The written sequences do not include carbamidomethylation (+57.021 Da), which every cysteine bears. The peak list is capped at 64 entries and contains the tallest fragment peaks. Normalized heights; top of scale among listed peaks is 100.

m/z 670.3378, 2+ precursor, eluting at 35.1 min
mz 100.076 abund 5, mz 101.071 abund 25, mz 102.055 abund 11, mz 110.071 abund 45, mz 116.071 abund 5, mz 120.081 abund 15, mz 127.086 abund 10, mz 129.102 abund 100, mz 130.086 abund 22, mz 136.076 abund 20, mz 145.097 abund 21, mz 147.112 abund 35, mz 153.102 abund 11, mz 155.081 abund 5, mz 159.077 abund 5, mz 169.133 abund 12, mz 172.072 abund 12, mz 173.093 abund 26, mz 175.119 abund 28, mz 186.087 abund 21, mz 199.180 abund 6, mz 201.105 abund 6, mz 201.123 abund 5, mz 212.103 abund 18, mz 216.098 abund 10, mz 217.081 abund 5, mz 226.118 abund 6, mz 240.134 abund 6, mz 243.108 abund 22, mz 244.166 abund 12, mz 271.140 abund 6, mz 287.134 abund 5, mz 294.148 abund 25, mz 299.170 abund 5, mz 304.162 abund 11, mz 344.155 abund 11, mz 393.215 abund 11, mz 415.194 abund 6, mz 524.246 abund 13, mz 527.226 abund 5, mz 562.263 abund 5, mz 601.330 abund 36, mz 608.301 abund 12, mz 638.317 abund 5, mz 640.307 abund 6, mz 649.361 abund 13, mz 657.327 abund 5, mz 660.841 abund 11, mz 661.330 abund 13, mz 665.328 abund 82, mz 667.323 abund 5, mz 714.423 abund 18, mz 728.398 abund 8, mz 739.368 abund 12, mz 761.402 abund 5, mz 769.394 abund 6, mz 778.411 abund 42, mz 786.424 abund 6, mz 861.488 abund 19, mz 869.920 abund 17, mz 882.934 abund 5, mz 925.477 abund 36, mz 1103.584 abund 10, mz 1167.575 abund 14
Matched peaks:
- 101.071: immonium Q
- 120.081: immonium F
- 129.102: y1-18
- 130.086: y1-17
- 145.097: a2
- 147.112: y1
- 155.081: b2-18
- 173.093: b2
- 212.103: b3-18
- 216.098: TGG internal
- 243.108: GGQ internal
- 287.134: b4
- 294.148: y2
- 344.155: TGGQ internal
- 393.215: y3
- 415.194: b5
- 562.263: b6
- 601.330: y6-64
- 608.301: y5
- 657.327: b7-18
- 661.330: p-18^2
- 665.328: y6
- 778.411: y7
- 925.477: y8
- 1103.584: y11-64
- 1167.575: y11
Candidates, best first:
- ATGGQFIGSQVM[Oxidation]K: 0.99
Chemical formula: C57H94N16O19S; Precursor error: +0.6 ppm; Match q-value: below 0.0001; Source protein: proteasome endopeptidase complex (A0A7M7T7S8); Organism: Nasonia vitripennis; Precursor neutral mass: 1338.661 Da; Residues the ladder does not order: A1-T2, S9-Q10

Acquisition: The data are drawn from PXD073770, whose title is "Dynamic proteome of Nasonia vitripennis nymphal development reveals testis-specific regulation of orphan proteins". Sample origin: Nasonia vitripennis. Peptides were generated by digestion with trypsin. What were the spectra measured on? Q Exactive HF.